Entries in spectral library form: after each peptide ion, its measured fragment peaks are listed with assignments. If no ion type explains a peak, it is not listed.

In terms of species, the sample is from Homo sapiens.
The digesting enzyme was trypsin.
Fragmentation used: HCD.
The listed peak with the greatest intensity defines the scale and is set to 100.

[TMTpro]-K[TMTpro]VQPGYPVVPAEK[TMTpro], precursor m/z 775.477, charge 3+
"1576.976","2" b9;
"1477.897","3" b8;
"1360.777","2" y10;
"1281.781","9" b6;
"1253.782","5" a6;
"1118.717","7" b5;
"1043.640","14" y7;
"964.646","19" b3;
"936.647","2" a3;
"847.520","13" y5;
"836.585","8" b2;
"788.987","3" b9^2;
"748.452","100" y4;
"739.454","14" b8^2;
"737.517","12" b1;
"730.443","2" y4-H2O;
"689.921","7" b7^2;
"651.399","13" y3;
"641.394","60" b6^2;
"632.883","2" b6-NH3^2;
"613.333","2" PGYPVV internal;
"580.361","13" y2;
"559.862","31" b5^2;
"514.264","3" PGYPV internal;
"482.826","37" b3^2;
"451.320","26" y1;
"418.796","7" b2^2;
"374.730","12" y4^2;
"369.263","6" b1^2;
"318.145","5" PGY internal;
"305.215","10" intact tag;
"298.139","2" PAE internal;
"296.196","6" PVV internal;
"197.128","19" PV internal;
"169.133","12" PV-CO internal;
"169.097","4" PA internal;
"155.081","3" PG internal;
"141.102","4" PA-CO internal;
"136.076","5" Y immonium
Estimated probability: 0.99

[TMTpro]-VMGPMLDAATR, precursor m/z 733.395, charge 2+
"1190.619","3" b9;
"1119.582","4" b8;
"1062.504","31" y10;
"1048.548","13" b7;
"1045.475","2" y10-NH3;
"933.531","2" b6;
"931.463","19" y9;
"914.436","4" y9-NH3;
"874.442","11" y8;
"857.418","2" y8-NH3;
"820.437","17" b5;
"792.444","4" a5;
"777.392","2" y7;
"724.391","2" p-H2O^2;
"646.349","2" y6;
"592.344","21" b3;
"535.323","13" b2;
"533.267","6" y5;
"528.248","2" PMLDA internal;
"516.239","5" y5-NH3;
"507.328","2" a2;
"457.210","6" PMLD internal;
"418.240","100" y4;
"417.162","2" MGPM internal;
"404.283","34" b1;
"401.213","3" y4-NH3;
"400.230","2" y4-H2O;
"399.205","2" GPML internal;
"376.288","18" a1;
"347.203","4" y3;
"342.184","2" PML internal;
"330.177","3" y3-NH3;
"305.215","17" intact tag;
"286.122","4" MGP internal;
"276.167","3" y2;
"259.140","8" y2-NH3;
"229.100","2" PM internal;
"201.106","2" PM-CO internal;
"175.119","31" y1;
"158.092","5" y1-NH3;
"112.087","4" R-NH3 immonium
Estimated probability: 0.99

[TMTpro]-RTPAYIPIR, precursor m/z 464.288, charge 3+
"1006.599","3" b6;
"978.606","6" a6;
"930.538","25" y8;
"893.515","10" b5;
"876.490","7" b5-NH3;
"865.521","4" a5;
"829.491","55" y7;
"732.441","17" y6;
"713.426","14" b4-NH3;
"661.401","26" y5;
"552.328","10" b7^2;
"545.336","28" b2-NH3;
"503.804","33" b6^2;
"498.338","13" y4;
"458.283","3" p-H2O^3;
"447.262","38" b5^2;
"433.208","3" TPAY internal;
"415.250","5" y7^2;
"385.255","50" y3;
"368.228","37" y3-NH3;
"365.729","8" b4^2;
"332.159","9" PAY internal;
"321.698","4" b3-NH3^2;
"305.215","13" intact tag;
"288.203","4" y2;
"271.176","7" y2-NH3;
"231.162","14" b1^2;
"211.143","11" IP internal;
"193.132","3" y3^2;
"183.149","22" IP-CO internal;
"175.119","100" y1;
"169.097","7" PA internal;
"158.092","12" y1-NH3;
"157.108","3" y1-H2O;
"141.102","5" PA-CO internal;
"136.075","41" Y immonium;
"112.087","13" R-NH3 immonium
Estimated probability: 0.99

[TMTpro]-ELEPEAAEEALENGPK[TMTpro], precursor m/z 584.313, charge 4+
"1044.552","5" b7;
"1026.545","2" b7-H2O;
"973.515","8" b6;
"961.564","2" y6;
"955.509","2" b6-H2O;
"944.532","2" y6-NH3;
"902.478","13" b5;
"884.467","3" b5-H2O;
"874.482","1" a5;
"848.479","5" y5;
"831.453","11" y5-NH3;
"830.464","3" y5-H2O;
"719.437","11" y4;
"702.410","12" y4-NH3;
"676.383","100" b3;
"658.373","3" b3-H2O;
"648.388","11" a3;
"627.260","8" PEAAEE internal;
"605.394","20" y3;
"548.376","34" y2;
"547.340","36" b2;
"529.331","2" b2-H2O;
"519.347","4" a2;
"498.218","6" PEAAE internal;
"451.320","40" y1;
"434.257","35" b1;
"427.180","2" EPEA internal;
"406.263","3" a1;
"401.166","6" EAAE internal;
"369.176","6" PEAA internal;
"330.129","10" AEE internal;
"314.170","2" EAL internal;
"312.118","5" AEE-H2O internal;
"305.215","6" intact tag;
"303.201","5" y3^2;
"301.113","2" ENG internal;
"298.139","16" PEA internal;
"274.690","30" y2^2;
"272.123","4" EAA internal;
"259.092","7" EE internal;
"244.092","1" EN internal;
"243.133","5" LE internal;
"241.081","3" EE-H2O internal;
"227.102","26" EP internal;
"226.082","4" EN-H2O internal;
"215.139","2" LE-CO internal;
"209.092","2" EP-H2O internal;
"201.087","14" EA internal;
"199.107","11" EP-CO internal;
"185.128","4" AL internal;
"173.092","4" EA-CO internal;
"172.071","2" NG internal;
"157.133","3" AL-CO internal;
"155.081","4" GP internal;
"144.076","2" NG-CO internal;
"143.081","4" AA internal;
"115.087","2" AA-CO internal
Estimated probability: 0.99

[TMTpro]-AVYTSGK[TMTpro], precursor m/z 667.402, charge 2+
"958.555","23" y6;
"883.480","15" b6;
"859.481","45" y5;
"826.463","18" b5;
"808.448","6" b5-H2O;
"739.430","25" b4;
"696.421","35" y4;
"658.393","5" p-H2O^2;
"638.385","39" b3;
"610.386","6" a3;
"595.374","38" y3;
"508.342","32" y2;
"475.320","66" b2;
"451.319","67" y1;
"447.326","14" a2;
"376.252","100" b1;
"348.257","40" a1;
"305.215","84" intact tag;
"136.075","27" Y immonium
Estimated probability: 0.99